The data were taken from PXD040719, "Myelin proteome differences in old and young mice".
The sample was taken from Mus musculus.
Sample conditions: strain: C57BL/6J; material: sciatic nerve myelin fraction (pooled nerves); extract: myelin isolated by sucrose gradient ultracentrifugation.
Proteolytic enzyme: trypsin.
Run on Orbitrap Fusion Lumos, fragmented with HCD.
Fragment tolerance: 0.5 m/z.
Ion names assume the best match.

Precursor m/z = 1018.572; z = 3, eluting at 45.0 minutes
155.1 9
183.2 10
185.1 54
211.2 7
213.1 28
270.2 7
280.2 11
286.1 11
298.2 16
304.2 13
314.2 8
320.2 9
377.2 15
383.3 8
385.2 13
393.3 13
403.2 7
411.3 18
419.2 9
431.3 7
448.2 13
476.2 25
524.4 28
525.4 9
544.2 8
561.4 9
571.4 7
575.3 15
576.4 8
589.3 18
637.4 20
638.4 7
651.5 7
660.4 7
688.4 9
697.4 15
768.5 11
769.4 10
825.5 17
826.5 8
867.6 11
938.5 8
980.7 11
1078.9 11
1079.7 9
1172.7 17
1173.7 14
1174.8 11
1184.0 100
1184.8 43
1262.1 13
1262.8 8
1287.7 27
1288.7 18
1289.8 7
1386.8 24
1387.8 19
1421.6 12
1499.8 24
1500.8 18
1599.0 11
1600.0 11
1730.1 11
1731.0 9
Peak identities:
697.4: y6
825.5: y7
938.5: y8
1172.7: y10
1287.7: y11
1386.8: y12
1499.8: y13
1599.0: y14
1730.1: y15
1078.9: y19++
1184.0: y21++
1262.1: y23++
1421.6: y26++
213.1: b2
270.2: b3
385.2: b4
589.3: b6
688.4: b7
393.3: b8++
571.4: b6-H2O
185.1: a2
660.4: a7
826.5: y7 M+1
1173.7: y10 M+1
1288.7: y11 M+1
1387.8: y12 M+1
1500.8: y13 M+1
1600.0: y14 M+1
1731.0: y15 M+1
Proposed peptides:
  VIGDFGVPISILIMVLVDSFIKGTYTQK	firm
PTMs: none
Bond coverage: 17 of 27
Taxon: Mus musculus
Order not shown by the fragments: V1-I2, S10-I13, S19-F20, G23-K28